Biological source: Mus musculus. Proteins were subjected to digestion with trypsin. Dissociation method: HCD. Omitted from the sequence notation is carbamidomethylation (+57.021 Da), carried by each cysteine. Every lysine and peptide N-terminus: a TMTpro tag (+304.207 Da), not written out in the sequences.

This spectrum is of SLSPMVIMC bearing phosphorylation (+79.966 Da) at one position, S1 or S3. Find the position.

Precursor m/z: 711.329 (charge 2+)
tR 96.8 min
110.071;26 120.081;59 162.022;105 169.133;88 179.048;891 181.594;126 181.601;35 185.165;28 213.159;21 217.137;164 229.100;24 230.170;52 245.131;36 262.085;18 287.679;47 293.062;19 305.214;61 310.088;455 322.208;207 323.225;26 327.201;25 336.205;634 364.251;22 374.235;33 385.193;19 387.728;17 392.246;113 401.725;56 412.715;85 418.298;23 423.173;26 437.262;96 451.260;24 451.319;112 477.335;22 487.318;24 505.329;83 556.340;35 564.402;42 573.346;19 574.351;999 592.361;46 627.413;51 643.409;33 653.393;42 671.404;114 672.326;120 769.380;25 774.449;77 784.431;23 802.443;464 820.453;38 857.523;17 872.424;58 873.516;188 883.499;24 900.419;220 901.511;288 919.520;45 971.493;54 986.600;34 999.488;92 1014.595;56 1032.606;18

So it is S3: SLS[Phospho]PMVIMC. Take b1 at 392.246 and b2 at 505.329: this evidence fits S3 and not S1.

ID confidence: 0.99
Fragment assignments: [(179.048, "y1"), (310.088, "y2"), (423.173, "y3"), (392.246, "b1"), (505.329, "b2"), (672.326, "b3"), (769.380, "b4"), (900.419, "b5"), (999.488, "b6"), (487.318, "b2-H2O"), (574.351, "b3-H3PO4"), (671.404, "b4-H3PO4"), (802.443, "b5-H3PO4"), (901.511, "b6-H3PO4"), (1014.595, "b7-H3PO4"), (364.251, "a1"), (477.335, "a2"), (872.424, "a5"), (971.493, "a6"), (185.165, "int VI-CO"), (213.159, "int VI"), (217.137, "int IM-CO"), (229.100, "int PM"), (245.131, "int IM"), (305.214, "tag ion")]